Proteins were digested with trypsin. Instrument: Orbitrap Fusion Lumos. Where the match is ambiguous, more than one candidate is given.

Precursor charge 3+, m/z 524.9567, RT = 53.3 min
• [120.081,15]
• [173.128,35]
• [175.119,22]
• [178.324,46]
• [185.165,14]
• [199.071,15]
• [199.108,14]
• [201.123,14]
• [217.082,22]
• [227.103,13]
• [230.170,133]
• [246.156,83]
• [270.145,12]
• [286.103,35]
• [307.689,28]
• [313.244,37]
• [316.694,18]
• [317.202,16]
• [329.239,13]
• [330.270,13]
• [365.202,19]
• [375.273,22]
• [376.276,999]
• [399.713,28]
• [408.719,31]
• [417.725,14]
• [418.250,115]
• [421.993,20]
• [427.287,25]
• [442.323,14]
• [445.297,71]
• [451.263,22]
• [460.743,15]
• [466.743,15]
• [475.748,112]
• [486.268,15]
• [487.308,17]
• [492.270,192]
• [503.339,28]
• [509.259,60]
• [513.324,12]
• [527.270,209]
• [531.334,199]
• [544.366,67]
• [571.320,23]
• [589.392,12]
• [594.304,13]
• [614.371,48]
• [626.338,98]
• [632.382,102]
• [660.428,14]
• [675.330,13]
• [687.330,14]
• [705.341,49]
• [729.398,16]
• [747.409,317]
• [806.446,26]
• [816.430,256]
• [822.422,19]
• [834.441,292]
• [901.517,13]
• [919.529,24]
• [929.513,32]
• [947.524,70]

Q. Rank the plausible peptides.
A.
1) (tmt)-STLTDSLVC(triox)K(tmt) (0.90)

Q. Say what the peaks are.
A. 376.276 is y1 | 527.270 is y2 | 626.338 is y3 | 317.202 is b1 | 418.250 is b2 | 531.334 is b3 | 632.382 is b4 | 747.409 is b5 | 834.441 is b6 | 947.524 is b7 | 509.259 is y2-H2O | 513.324 is b3-H2O | 614.371 is b4-H2O | 729.398 is b5-H2O | 816.430 is b6-H2O | 929.513 is b7-H2O | 503.339 is a3 | 806.446 is a6 | 919.529 is a7 | 173.128 is internal-SL-CO | 199.071 is internal-TD-H2O | 201.123 is internal-SL | 217.082 is internal-TD | 230.170 is cleaved tag